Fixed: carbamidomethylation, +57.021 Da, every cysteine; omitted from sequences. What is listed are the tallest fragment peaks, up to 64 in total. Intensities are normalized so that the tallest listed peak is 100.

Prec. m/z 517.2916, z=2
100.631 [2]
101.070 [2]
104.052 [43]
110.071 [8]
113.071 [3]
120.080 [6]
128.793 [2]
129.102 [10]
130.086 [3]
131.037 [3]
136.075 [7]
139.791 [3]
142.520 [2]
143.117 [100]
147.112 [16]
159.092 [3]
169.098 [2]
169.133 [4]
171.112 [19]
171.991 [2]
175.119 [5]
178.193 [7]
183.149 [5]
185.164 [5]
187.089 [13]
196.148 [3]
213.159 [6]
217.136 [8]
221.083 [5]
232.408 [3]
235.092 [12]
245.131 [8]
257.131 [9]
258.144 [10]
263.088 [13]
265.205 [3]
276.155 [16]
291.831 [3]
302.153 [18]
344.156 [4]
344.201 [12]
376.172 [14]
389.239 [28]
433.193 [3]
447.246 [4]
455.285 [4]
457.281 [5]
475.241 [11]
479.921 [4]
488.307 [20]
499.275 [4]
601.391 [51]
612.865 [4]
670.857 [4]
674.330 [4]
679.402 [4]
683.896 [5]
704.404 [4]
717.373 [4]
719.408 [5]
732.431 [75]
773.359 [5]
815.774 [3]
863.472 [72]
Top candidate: GLMMLVLEK
Reliability: 0.99
Modified residues: none; Chemical formula: C46H84N10O12S2; Calculated mass: 1032.5712 Da; Precursor error: -2.4 ppm; Explained intensity: 78%; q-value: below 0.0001; Protein match: RAD50-interacting protein 1 (RINT1, Q6NUQ1); Protein's organism: Homo sapiens; Observed mass: 1032.569 Da; Residues whose order the peaks leave open: G1-L2
Labelled peaks:
y1 147.112
y2 276.155
y3 389.239
y4 488.307
y5 601.391
y6 732.431
y7 863.472
b2 171.112
b3 302.153
b4 433.193
y1-H2O 129.102
y1-NH3 130.086
y2-H2O 258.144
a2 143.117
internal-LV-CO 185.164
internal-LV 213.159
internal-LM-CO 217.136
internal-MM-CO 235.092
internal-LM 245.131
internal-MM 263.088
internal-MLV 344.201
internal-LMM 376.172
internal-LVLE 455.285
internal-MLVL 457.281
internal-MMLV 475.241
imm M 104.052

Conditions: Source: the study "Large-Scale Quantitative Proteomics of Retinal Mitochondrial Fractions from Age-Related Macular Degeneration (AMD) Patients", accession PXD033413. The sample material stems from Homo sapiens. Conditions of this sample: material: retinal pigment epithelium, organelle-enriched fraction; clinical group: no AMD (Minnesota Grading System stage 1). The proteins had been digested by trypsin. The instrument was Orbitrap Fusion Lumos.